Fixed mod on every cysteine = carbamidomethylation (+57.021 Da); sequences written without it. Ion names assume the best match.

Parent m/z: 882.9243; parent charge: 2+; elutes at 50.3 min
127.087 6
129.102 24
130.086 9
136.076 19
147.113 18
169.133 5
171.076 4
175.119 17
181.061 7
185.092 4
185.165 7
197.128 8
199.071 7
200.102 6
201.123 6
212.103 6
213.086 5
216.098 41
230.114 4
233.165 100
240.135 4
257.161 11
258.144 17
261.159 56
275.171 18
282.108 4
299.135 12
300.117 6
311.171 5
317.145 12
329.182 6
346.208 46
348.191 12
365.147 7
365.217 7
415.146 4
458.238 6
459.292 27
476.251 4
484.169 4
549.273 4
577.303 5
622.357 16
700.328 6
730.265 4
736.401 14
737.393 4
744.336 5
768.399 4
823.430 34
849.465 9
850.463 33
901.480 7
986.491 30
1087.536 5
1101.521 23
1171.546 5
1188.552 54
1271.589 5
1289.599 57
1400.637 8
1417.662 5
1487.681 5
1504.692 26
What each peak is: 147.11 -> y1 | 275.17 -> y2 | 346.21 -> y3 | 459.29 -> y4 | 622.36 -> y5 | 736.40 -> y6 | 823.43 -> y7 | 986.49 -> y8 | 1101.52 -> y9 | 1188.55 -> y10 | 1289.60 -> y11 | 1417.66 -> y12 | 1504.69 -> y13 | 261.16 -> b2 | 348.19 -> b3 | 476.25 -> b4 | 577.30 -> b5 | 129.10 -> y1-H2O | 130.09 -> y1-NH3 | 257.16 -> y2-H2O | 258.14 -> y2-NH3 | 329.18 -> y3-NH3 | 1271.59 -> y11-H2O | 1400.64 -> y12-NH3 | 700.33 -> y12-H2O^2 | 744.34 -> y13-NH3^2 | 458.24 -> b4-H2O | 233.17 -> a2 | 200.10 -> internal AQ | 201.12 -> internal LS | 212.10 -> internal QT-H2O | 216.10 -> internal SQ | 230.11 -> internal QT | 299.14 -> internal SQT-H2O | 317.15 -> internal SQT | 365.15 -> internal YSN | 136.08 -> immonium Y
Candidates, best first:
  FLSQTSDYSNYLAQK | almost certain
PTMs: none
Monoisotopic mass: 1763.8366 Da
Precursor mass error: -1.5 ppm
Matched intensity: 80%
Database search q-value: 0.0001
From protein: Propeptide, PepSY amd peptidase M4 (Moth_0201, Q2RM03)
Location: 103-117
Species: Moorella thermoacetica
Observed mass: 1763.834 Da

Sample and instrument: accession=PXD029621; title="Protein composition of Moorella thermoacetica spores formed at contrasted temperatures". Source species: Moorella thermoacetica ATCC 39073. Cleaved with trypsin. Instrument: Exactive Plus (fragmentation by HCD).